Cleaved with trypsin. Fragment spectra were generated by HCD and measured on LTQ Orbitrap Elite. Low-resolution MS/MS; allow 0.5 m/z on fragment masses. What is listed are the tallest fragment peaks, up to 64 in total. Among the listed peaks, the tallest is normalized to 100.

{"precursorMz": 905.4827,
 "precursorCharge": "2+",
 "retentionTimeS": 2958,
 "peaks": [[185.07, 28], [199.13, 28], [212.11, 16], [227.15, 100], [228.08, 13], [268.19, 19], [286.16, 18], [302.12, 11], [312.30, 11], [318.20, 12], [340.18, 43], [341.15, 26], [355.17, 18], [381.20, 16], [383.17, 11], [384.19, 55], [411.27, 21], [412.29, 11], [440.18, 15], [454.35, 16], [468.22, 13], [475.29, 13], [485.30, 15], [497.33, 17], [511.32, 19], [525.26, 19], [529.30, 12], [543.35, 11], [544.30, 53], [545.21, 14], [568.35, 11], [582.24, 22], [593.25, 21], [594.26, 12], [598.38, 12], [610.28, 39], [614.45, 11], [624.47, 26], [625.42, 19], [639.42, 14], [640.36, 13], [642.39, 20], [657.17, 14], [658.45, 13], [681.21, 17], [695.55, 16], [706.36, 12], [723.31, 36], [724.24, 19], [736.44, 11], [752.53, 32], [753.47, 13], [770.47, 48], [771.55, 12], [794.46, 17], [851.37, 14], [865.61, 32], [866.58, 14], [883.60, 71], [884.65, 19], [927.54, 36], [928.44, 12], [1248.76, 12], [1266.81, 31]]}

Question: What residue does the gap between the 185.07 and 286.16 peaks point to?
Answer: The peaks are 101.09 apart, matching threonine (T) with residue mass 101.05.

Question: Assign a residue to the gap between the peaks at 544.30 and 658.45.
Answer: For a gap of 114.15, the match is asparagine (N), with residue mass 114.04.

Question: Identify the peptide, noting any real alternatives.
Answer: IATLSGVQLPTANPEIAD (confidence 99%)

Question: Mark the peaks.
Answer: [(185.07, "b2+"), (268.19, "b3-H2O+"), (286.16, "b3+"), (318.20, "y3+"), (381.20, "b4-H2O+"), (468.22, "b5-H2O+"), (525.26, "b6-H2O+"), (543.35, "b6+"), (544.30, "y5+"), (545.21, "y5+ 13C"), (614.45, "a7+"), (624.47, "b7-H2O+"), (642.39, "b7+"), (658.45, "y6+"), (752.53, "b8-H2O+"), (770.47, "b8+"), (771.55, "b8+ 13C"), (865.61, "b9-H2O+"), (866.58, "b9-H2O+ 13C"), (883.60, "b9+"), (884.65, "b9+ 13C"), (927.54, "y9+"), (928.44, "y9+ 13C"), (1248.76, "b13-H2O+"), (1266.81, "b13+")]

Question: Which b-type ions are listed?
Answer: b2, b3, b6, b7, b8, b9 and b13.

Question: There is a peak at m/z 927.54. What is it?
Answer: You are looking at y9+ at m/z 927.54, which corresponds to the last 9 residues (PTANPEIAD), charge 1+.

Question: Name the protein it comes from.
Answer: Peptidase M16 domain protein (Ccel_2447, B8I611, Ruminiclostridium cellulolyticum), residues 1066 to 1083.

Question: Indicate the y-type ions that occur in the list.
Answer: y3, y5, y6 and y9.